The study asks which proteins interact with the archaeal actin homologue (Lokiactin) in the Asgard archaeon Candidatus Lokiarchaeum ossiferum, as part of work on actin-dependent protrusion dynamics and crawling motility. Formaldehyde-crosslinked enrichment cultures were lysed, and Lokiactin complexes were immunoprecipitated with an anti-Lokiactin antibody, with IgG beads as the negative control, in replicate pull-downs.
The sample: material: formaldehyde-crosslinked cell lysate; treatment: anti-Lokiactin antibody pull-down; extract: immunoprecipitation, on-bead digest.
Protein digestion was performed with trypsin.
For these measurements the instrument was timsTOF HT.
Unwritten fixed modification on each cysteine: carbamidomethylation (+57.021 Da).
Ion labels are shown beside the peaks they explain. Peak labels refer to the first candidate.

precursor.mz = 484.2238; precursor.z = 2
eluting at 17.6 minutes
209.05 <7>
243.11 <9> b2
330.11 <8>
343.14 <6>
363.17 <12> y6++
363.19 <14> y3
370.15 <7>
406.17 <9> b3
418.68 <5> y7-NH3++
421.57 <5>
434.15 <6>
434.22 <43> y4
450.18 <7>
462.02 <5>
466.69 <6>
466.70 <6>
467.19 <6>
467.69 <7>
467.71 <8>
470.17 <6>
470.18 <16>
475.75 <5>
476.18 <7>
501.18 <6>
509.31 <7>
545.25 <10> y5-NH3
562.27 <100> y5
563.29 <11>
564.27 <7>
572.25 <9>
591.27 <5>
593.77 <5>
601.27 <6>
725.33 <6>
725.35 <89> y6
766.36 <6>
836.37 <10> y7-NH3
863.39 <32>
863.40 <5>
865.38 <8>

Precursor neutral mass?
Subtract 1.00728 from the m/z and multiply the result by 2: 966.433 Da.

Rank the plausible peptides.
NQYQAMGR
Confidence in the match: 0.98
Close rivals: n/a

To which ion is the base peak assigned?
m/z 562.27 is identified as y5, representing the last 5 residues (QAMGR), charge 1+.

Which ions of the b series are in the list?
b2 and b3.